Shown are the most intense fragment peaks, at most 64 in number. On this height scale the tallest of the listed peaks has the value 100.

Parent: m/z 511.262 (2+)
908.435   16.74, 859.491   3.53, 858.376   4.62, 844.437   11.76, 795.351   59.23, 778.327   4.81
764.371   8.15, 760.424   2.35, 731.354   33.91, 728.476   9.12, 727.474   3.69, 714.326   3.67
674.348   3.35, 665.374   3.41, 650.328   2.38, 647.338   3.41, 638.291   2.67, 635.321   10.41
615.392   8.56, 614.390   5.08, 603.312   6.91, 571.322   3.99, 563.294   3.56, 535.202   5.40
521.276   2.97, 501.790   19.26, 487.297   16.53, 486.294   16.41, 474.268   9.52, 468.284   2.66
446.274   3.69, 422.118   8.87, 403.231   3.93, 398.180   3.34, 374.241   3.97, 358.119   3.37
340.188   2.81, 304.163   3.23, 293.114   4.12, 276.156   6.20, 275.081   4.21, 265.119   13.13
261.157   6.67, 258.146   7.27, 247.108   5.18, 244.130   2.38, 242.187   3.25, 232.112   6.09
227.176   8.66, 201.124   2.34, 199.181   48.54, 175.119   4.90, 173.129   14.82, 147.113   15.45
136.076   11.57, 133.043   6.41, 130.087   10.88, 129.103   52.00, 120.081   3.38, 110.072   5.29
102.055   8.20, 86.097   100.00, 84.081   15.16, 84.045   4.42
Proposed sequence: IIC(+57.02)NM(+15.99)LNK
Estimated probability: 99%
Other contenders: nothing close
Modifications: carbamidomethylation on C3 and oxidation on M5
Intensity explained: 63%
Annotation:
imm. K-NH3	84.081
imm. L/I	86.097
y1-H2O	129.103
y1-NH3	130.087
imm. C(cam)	133.043
y1	147.113
a2	199.181
b2	227.176
y2-NH3	244.130
y2	261.157
internal-C(+57.02)N	275.081
y3	374.241
y6^2	398.180
internal-C(+57.02)NM(+15.99)	422.118
y4	521.276
internal-IC(+57.02)NM(+15.99)	535.202
y5-CH4SO	571.322
y5	635.321
y6-CH4SO	731.354
y6-NH3	778.327
y6	795.351
y7-CH4SO	844.437
y7	908.435

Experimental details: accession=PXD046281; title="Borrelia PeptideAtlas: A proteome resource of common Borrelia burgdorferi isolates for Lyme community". Sample from Borreliella burgdorferi. Sample conditions: run type: fraction series; strain: B31-5A4; extract: total proteome, high pH reversed-phase fractionation; fraction: fraction 13.